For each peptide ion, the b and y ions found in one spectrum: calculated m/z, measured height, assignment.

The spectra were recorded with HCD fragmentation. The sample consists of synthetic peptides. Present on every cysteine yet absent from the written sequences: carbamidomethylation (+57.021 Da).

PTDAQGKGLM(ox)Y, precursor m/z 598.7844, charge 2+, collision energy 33
182.081 279 (y1)
199.108 755 (b2)
314.135 825 (b3)
329.117 507 (y2)
378.188 62 (b8^2)
385.172 471 (b4)
442.201 55 (y3)
499.222 78 (y4)
508.247 140 (b10^2)
513.230 264 (b5)
570.252 63 (b6)
627.317 197 (y5)
684.339 999 (y6)
698.347 175 (b7)
755.368 173 (b8)
812.397 231 (y7)
868.452 340 (b9)
883.434 468 (y8)
998.461 661 (y9)
1099.509 697 (y10)

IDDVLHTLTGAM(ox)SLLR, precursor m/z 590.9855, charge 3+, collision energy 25
175.119 39 (y1)
229.118 205 (b2)
288.203 29 (y2)
318.181 56 (y5^2)
344.145 56 (b3)
353.699 37 (y6^2)
382.210 44 (y7^2)
397.706 35 (b7^2)
401.287 27 (y3)
432.734 82 (y8^2)
443.214 32 (b4)
454.248 27 (b8^2)
488.319 158 (y4)
489.276 12 (y9^2)
504.772 39 (b9^2)
533.282 21 (b10^2)
556.298 7 (b5)
568.801 24 (b11^2)
608.329 110 (y11^2)
635.354 126 (y5)
642.319 16 (b12^2)
664.871 113 (y12^2)
685.835 11 (b13^2)
693.357 19 (b6)
706.392 43 (y6)
714.406 87 (y13^2)
763.413 248 (y7)
771.919 710 (y14^2)
794.404 67 (b7)
829.433 999 (y15^2)
864.461 162 (y8)
907.488 52 (b8)
977.545 39 (y9)
1008.536 30 (b9)
1065.557 30 (b10)
1078.593 77 (y10)
1136.595 47 (b11)
1215.651 13 (y11)
1483.746 8 (b14)

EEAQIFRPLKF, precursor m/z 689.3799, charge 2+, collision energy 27
166.086 93 (y1)
259.092 377 (b2)
294.181 304 (y2)
330.130 137 (b3)
407.265 14 (y3)
458.188 261 (b4)
460.789 29 (y7^2)
504.318 257 (y4)
524.819 114 (y8^2)
560.337 565 (y9^2)
571.272 138 (b5)
606.840 121 (b10^2)
624.859 140 (y10^2)
660.419 343 (y5)
718.341 41 (b6)
807.488 999 (y6)
874.442 333 (b7)
920.572 680 (y7)
1048.630 325 (y8)
1084.579 291 (b9)
1119.667 358 (y9)
1212.674 40 (b10)